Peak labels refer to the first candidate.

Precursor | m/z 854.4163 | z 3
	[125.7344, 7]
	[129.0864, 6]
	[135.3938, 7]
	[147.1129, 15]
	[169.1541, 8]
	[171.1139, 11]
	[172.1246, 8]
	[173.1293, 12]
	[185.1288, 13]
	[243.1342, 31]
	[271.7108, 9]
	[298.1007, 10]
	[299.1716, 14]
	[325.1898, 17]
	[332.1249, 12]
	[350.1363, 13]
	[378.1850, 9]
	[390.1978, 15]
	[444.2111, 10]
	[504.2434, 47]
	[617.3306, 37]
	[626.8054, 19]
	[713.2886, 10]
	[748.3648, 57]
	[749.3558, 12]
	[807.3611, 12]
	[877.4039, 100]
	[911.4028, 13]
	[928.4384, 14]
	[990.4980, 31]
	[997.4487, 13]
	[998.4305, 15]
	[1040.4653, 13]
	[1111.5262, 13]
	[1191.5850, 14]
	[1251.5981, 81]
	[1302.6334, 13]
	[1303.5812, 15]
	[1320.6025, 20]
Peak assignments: 147.1129: y1; 390.1978: y3; 504.2434: y4; 617.3306: y5; 748.3648: y6; 877.4039: y7; 990.4980: y8; 1191.5850: y10; 1320.6025: y11; 185.1288: b2; 299.1716: b3; 928.4384: b8; 1303.5812: y11-NH3; 911.4028: b8-NH3; 997.4487: b9-H2O; 998.4305: b9-NH3; 1111.5262: b10-NH3; 243.1342: internal LE; 444.2111: internal LENS
Matches:
- IANLNNQC[+57.0215]SILENSIEMLNNEK - firm
Modified residues: carbamidomethylation on C8; Molecular formula: C105H177N31O39S2; Explained intensity: 63%; Backbone bonds with an ion: 12 of 21; From protein: Protein lava lamp-like (LOC113508037, A0A7E5X0V2)

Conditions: Organisms in this study: Spodoptera frugiperda and Trichoplusia ni. Experimental condition: strain: High Five; material: cells; extract: tryptic peptides, high pH reversed-phase prefractionated; method: MaxQuant Andromeda peak list, HCD FTMS. Proteins were cut into peptides with trypsin. These are deconvoluted peaks, so an ion of higher charge, the precursor included, can appear at its 1+ m/z.